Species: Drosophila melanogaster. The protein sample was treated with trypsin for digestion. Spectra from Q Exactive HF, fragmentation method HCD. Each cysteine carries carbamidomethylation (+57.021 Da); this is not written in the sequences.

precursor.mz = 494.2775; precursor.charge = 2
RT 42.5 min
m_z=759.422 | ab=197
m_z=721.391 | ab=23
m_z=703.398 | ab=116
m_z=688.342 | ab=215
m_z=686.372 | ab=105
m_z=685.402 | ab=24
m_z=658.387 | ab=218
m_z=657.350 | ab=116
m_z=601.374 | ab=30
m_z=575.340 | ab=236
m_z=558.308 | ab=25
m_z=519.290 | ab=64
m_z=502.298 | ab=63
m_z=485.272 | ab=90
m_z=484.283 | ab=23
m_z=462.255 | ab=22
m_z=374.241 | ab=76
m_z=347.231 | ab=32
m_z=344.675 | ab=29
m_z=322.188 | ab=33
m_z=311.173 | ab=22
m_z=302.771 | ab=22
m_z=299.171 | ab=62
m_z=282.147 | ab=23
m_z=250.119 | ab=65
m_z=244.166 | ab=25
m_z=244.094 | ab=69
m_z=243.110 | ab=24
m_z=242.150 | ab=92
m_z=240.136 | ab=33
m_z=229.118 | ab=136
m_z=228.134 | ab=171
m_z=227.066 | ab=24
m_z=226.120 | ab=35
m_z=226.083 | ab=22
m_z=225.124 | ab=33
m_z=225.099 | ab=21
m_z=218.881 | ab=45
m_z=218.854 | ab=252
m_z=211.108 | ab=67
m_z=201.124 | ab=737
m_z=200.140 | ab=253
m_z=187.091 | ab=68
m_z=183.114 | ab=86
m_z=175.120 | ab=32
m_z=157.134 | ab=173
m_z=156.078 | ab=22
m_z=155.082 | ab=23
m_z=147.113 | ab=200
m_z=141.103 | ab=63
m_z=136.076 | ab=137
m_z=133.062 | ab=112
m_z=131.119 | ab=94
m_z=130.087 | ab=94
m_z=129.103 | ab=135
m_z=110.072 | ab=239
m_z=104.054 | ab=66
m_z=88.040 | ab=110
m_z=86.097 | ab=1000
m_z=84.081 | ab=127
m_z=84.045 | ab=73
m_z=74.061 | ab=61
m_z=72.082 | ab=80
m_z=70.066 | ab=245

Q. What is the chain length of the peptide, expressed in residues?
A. It contains 9 residues.

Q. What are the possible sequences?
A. DLTGVQNLK [high]

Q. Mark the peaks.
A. 147.113 -> y1, 374.241 -> y3, 502.298 -> y4, 601.374 -> y5, 658.387 -> y6, 759.422 -> y7, 229.118 -> b2, 129.103 -> y1-H2O, 130.087 -> y1-NH3, 211.108 -> b2-H2O, 88.040 -> a1, 201.124 -> a2, 485.272 -> parent-H2O²⁺, 200.140 -> int(VQ-CO), 228.134 -> int(VQ), 243.110 -> int(QN), 72.082 -> imm V, 74.061 -> imm T, 84.045 -> imm Q-NH3, 84.081 -> imm K-NH3, 86.097 -> imm L/I

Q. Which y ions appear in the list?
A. y1, y3, y4, y5, y6 and y7.

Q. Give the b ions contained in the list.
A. b2.

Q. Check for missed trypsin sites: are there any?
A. No, none.

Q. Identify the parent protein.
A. Spectrin alpha chain (alpha-Spec, P13395), residues 1743 to 1751.